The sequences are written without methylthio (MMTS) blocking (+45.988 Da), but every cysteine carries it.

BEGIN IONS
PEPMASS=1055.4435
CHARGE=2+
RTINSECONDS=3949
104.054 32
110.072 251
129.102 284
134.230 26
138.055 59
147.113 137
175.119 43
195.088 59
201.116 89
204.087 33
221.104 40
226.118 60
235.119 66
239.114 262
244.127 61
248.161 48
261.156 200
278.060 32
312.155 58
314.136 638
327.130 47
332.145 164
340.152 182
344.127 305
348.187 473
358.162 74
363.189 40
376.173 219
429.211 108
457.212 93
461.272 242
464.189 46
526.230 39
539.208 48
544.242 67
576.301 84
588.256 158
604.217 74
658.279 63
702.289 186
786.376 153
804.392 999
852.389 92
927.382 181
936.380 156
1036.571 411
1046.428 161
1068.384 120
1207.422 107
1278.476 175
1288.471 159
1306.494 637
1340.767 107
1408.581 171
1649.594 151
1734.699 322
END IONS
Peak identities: 147.113 (y1 +K), 261.156 (y2 +N), 348.187 (y3 +S), 461.272 (y4 +I), 576.301 (y5 +D), 804.392 (y7 +PM), 1408.581 (y13), 1734.699 (y16 +PDN), 936.380 (y17(2+) +H), 239.114 (b2 +HT), 376.173 (b3 +H), 588.256 (b5 +PD), 702.289 (b6 +N), 1207.422 (b11), 604.217 (b11(2+)), 1306.494 (b12 +V), 1649.594 (b15 +PMD), 129.102 (y1-H2O), 244.127 (y2-NH3), 786.376 (y7-H2O), 927.382 (y17-H2O(2+)), 221.104 (b2-H2O), 358.162 (b3-H2O), 1288.471 (b12-H2O), 1046.428 (p-H2O(2+)), 235.119 (int. HP), 327.130 (int. PDN), 344.127 (int. PMD), 457.212 (int. PMDI), 464.189 (int. HPDN), 539.208 (int. PDNPD), 544.242 (int. PMDIS), 104.054 (imm M), 110.072 (imm H)
Ranked matches:
- HTHPDNPDCSGVPMDISNK (near certain)
Elemental formula: C85H132N26O31S3; Precursor mass error: +0.5 ppm; Matched intensity: 72%; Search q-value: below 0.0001; Observed mass: 2108.872 Da; Residues whose order the peaks leave open: H1-T2, P4-D5, P7-G11, P13-M14

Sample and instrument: Biological source: Gallus gallus. The proteins underwent trypsin digestion. Recorded on Q Exactive.